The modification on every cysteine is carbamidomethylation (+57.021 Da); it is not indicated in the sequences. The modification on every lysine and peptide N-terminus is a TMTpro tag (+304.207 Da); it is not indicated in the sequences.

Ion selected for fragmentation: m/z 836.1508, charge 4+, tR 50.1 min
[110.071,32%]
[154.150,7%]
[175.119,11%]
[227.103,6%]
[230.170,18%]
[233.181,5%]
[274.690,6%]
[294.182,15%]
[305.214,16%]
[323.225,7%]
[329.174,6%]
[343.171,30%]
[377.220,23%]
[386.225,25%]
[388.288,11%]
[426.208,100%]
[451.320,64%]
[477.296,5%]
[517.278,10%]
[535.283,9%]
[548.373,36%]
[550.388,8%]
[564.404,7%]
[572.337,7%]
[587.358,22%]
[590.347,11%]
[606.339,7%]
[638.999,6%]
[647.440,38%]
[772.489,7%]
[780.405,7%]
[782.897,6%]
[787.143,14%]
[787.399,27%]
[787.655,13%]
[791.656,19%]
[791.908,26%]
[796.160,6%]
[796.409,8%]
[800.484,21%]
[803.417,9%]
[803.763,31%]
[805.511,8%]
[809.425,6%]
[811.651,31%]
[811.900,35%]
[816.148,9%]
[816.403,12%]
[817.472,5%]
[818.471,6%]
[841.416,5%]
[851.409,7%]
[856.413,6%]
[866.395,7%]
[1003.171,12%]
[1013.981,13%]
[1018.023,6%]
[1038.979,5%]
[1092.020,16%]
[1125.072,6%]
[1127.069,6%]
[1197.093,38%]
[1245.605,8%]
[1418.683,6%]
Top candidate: GRS[Phospho]PS[Phospho]PIGVGSEMCREEGGEGTPVK
How sure: high
Modifications: phosphorylation on S3 and phosphorylation on S5 | Elemental formula: C120[13C]14H225N35[15N]4O51P2S2 | Precursor mass error: +7.8 ppm | Backbone bonds with an ion: 8 of 24 | Protein: Microtubule cross-linking factor 1 (MTCL1, Q9Y4B5) | Position in protein: 1810-1834 | Precursor neutral mass: 3340.574 Da | Order not shown by the fragments: G1-S3, P4-S5, P6-I7, G8-V9, G10-E20, G21-T22
Peak assignments: 451.32 is y1+, 550.39 is y2+, 647.44 is y3+, 805.51 is y5+, 1013.98 is y16++, 1092.02 is y18++, 1197.09 is y20++, 343.17 is b3++, 587.36 is b3-H3PO4+, 294.18 is b3-H3PO4++, 851.41 is b5-H3PO4+, 426.21 is b5-H3PO4++, 811.65 is parent-H3PO4++++, 305.21 is whole tag, 811.90 is parent-H3PO4++++ M+1

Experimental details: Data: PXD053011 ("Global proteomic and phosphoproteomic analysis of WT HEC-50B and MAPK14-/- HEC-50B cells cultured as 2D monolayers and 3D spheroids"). The sample comes from Homo sapiens. Recorded for this sample: strain: HEC-50B; material: cells; time: 12 days culture; extract: phosphopeptides (Fe-NTA enrichment); mixed conditions: wild type and MAPK14 knockout, 2D monolayer and 3D spheroid; fraction: 4. enzyme=trypsin. Recorded with HCD fragmentation (instrument: Orbitrap Exploris 480).